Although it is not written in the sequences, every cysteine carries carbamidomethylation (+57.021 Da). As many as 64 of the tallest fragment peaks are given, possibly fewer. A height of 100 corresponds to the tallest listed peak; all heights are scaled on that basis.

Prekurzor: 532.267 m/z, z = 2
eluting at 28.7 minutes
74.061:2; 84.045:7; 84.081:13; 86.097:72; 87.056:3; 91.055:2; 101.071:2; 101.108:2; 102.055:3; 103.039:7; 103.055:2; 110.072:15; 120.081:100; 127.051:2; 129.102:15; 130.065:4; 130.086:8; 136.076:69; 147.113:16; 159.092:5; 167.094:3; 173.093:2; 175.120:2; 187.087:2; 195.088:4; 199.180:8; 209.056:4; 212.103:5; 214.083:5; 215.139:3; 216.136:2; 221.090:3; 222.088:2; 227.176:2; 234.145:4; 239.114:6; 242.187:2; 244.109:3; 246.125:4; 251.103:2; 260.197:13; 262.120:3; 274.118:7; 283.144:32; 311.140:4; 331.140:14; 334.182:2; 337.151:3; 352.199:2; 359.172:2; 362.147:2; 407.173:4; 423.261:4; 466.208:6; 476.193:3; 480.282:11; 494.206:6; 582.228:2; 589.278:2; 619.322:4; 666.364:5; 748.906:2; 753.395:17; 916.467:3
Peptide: FYSWGYLK, probability 99%
Elemental formula: C55H70N10O12
Monoisotopic mass: 1062.5175 Da
Matched intensity: 77%
Bond coverage: 7 of 7
Measured neutral mass: 1062.519 Da
Order not shown by the fragments: none
Assignments: Imm-F at 120.081, Imm-L/I at 86.097, Imm-Y at 136.076, a2 at 283.144, y6 at 753.395, y1 at 147.113, y1-H2O at 129.102, internal-SWG at 331.140, y2 at 260.197, Imm-K-NH3 at 84.081, y4 at 480.282, y1-NH3 at 130.086, internal-SW at 274.118, internal-YSWG at 494.206, Imm-W at 159.092, y5 at 666.364, y3 at 423.261, internal-WGY at 407.173, b2 at 311.140, internal-SW-CO at 246.125, y7 at 916.467, internal-GY at 221.090, internal-WG at 244.109, y2-H2O at 242.187, internal-YS at 251.103, Imm-K at 101.108

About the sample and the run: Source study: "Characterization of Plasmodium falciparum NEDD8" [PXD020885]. Sample source (organism): Saccharomyces cerevisiae. Sample details: strain: BY4741; material: anti-HA immunoprecipitate of cell lysate; genotype: rub1 deletion expressing HA-tagged yeast Rub1; treatment: anti-HA immunoprecipitation; medium: YPD; extract: in-gel tryptic digest. Digestion of the proteins employed trypsin. The fragmentation method was HCD, and the measurements were made on Q Exactive HF.